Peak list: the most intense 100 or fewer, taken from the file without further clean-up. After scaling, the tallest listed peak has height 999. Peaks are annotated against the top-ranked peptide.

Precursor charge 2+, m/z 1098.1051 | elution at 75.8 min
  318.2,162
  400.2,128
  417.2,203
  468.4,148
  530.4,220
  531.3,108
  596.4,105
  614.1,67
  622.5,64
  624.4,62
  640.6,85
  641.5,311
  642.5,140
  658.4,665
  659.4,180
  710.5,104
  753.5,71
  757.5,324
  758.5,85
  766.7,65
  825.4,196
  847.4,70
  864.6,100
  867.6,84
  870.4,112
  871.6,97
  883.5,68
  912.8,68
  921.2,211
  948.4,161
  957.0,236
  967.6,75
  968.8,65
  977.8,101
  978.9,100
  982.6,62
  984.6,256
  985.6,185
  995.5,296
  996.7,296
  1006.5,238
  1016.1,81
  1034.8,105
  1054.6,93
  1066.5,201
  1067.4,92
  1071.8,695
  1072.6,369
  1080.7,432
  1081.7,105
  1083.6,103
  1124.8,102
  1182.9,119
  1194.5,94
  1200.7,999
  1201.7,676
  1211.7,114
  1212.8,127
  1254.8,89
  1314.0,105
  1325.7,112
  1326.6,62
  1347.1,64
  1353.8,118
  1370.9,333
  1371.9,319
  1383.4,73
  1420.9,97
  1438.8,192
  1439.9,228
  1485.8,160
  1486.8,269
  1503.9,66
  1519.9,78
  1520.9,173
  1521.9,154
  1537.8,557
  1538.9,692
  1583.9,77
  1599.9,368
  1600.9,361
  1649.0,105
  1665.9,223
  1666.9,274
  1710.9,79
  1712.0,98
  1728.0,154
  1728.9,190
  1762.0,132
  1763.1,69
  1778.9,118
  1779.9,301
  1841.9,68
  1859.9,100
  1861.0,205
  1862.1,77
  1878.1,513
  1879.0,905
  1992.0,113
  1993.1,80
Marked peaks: [(318.2, "y3+"), (400.2, "y4-NH3+"), (417.2, "y4+"), (468.4, "b5+"), (530.4, "y5+"), (596.4, "b6+"), (658.4, "y6+"), (659.4, "y6+ 13C"), (710.5, "b7+"), (757.5, "y7+"), (758.5, "y7+ 13C"), (825.4, "b8+"), (864.6, "b9-H2O+ or y16++"), (921.2, "y17++"), (984.6, "y9+"), (985.6, "y9+ 13C"), (995.5, "b10+"), (1054.6, "y10-NH3+"), (1071.8, "y10+"), (1072.6, "y10+ 13C"), (1200.7, "y11+"), (1201.7, "y11+ 13C"), (1211.7, "b12+"), (1325.7, "b13+"), (1326.6, "b13+ 13C"), (1370.9, "y13+"), (1371.9, "y13+ 13C"), (1420.9, "b14-H2O+"), (1438.8, "b14+"), (1485.8, "y14+"), (1519.9, "b15-H2O+"), (1520.9, "b15-NH3+"), (1521.9, "b15-NH3+ 13C"), (1537.8, "b15+"), (1599.9, "y15+"), (1600.9, "y15+ 13C"), (1665.9, "b16+"), (1666.9, "b16+ 13C"), (1710.9, "y16-NH3+"), (1712.0, "y16-NH3+ 13C"), (1728.0, "y16+"), (1728.9, "y16+ 13C"), (1762.0, "b17-NH3+"), (1763.1, "b17-NH3+ 13C"), (1778.9, "b17+"), (1861.0, "b18-NH3+"), (1862.1, "b18-NH3+ 13C"), (1878.1, "b18+"), (1992.0, "b19+")]
Possible identities:
1. AIVALQNDGIESNLVQLVNGK, very strong
Monoisotopic mass: 2194.1957 Da
Explained intensity: 60%
From protein: Precursor of the S-layer proteins (slpA, Q183M8)
Organism: Clostridioides difficile
Observed mass: 2194.196 Da
Stretches of unproven order: A1-A4, G9-I10, G20-K21

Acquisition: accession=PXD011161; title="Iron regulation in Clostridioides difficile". Organism(s): Clostridioides difficile 050-P50-2011. Sample conditions: material: cells (cytoplasmic proteome); genotype: wild type; treatment: low iron; dose: 0.2 µM iron; time: exponential growth phase; medium: Clostridium difficile minimal medium (CDMM). The digest was prepared with trypsin. MS2 spectra: CID, acquired on LTQ Orbitrap Elite. Fragment m/z values are accurate only to about 0.5.